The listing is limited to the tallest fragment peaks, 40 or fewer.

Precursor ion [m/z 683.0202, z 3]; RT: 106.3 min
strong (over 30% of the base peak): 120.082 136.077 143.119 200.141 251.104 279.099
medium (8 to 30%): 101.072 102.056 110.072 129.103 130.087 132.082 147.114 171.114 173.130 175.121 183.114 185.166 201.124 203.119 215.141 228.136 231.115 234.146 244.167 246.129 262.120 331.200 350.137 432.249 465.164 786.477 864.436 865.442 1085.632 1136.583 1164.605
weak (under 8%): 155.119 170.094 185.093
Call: GLFNVTNHPMEVIYTPSK
Assignment confidence: 0.90
Mods: none | Elemental formula: C93H143N23O27S | Explained intensity: 54% | Precursor neutral mass: 2046.039 Da
Labelled peaks:
* 147.114 = y1
* 234.146 = y2
* 331.200 = y3
* 432.249 = y4
* 1164.605 = y10
* 865.442 = y15++
* 171.114 = b2
* 129.103 = y1-H2O
* 130.087 = y1-NH3
* 143.119 = a2
* 173.130 = internal VT-CO
* 183.114 = internal VT-H2O
* 185.093 = internal PS
* 201.124 = internal VT
* 262.120 = internal FN
* 102.056 = immonium E
* 110.072 = immonium H
* 120.082 = immonium F
* 136.077 = immonium Y
Probable second peptide in the scan: DYADISIAVATPK (2+, m/z 682.36): y2 244.167, b2 279.099, b3 350.137, b4 465.164, y8 786.477, y11 1085.632

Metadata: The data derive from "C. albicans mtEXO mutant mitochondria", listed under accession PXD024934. The sample analysed here came from Candida albicans. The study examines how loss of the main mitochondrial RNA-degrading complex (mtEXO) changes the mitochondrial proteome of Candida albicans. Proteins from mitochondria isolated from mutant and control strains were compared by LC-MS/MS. Sample conditions: material: isolated mitochondria; extract: FASP trypsin digest. Digestion was done with trypsin. Fragment spectra were generated by HCD and measured on LTQ Orbitrap Elite.